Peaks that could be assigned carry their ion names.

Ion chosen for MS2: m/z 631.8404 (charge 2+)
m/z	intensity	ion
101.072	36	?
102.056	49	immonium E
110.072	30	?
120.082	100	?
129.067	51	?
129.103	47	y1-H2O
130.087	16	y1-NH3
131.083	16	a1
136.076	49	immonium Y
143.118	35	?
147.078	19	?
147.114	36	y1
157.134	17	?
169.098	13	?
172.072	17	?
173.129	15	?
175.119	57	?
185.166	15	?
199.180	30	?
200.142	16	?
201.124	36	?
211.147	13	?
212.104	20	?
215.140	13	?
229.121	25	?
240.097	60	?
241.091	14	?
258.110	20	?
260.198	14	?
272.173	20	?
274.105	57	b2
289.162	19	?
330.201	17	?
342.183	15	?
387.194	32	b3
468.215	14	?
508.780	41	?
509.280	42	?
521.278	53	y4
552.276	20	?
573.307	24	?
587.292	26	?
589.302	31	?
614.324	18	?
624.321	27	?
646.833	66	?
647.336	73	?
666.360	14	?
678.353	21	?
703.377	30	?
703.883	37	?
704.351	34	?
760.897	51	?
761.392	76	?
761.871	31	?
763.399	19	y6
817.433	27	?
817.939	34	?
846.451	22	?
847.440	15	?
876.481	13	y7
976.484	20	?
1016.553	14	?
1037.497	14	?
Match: (cam)-TDLLLEPYNK 0.25; TD(cam)LLLEPYNK 0.15
Too few site-determining ions to place the modification firmly.

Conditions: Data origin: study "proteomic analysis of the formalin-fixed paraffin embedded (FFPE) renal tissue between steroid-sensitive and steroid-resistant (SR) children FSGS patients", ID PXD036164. The material is from Homo sapiens. Experimental condition: material: kidney biopsy, formalin-fixed paraffin-embedded; clinical group: focal segmental glomerulosclerosis (children). Proteins were subjected to digestion with trypsin. How were the spectra acquired? On Q Exactive HF, using HCD.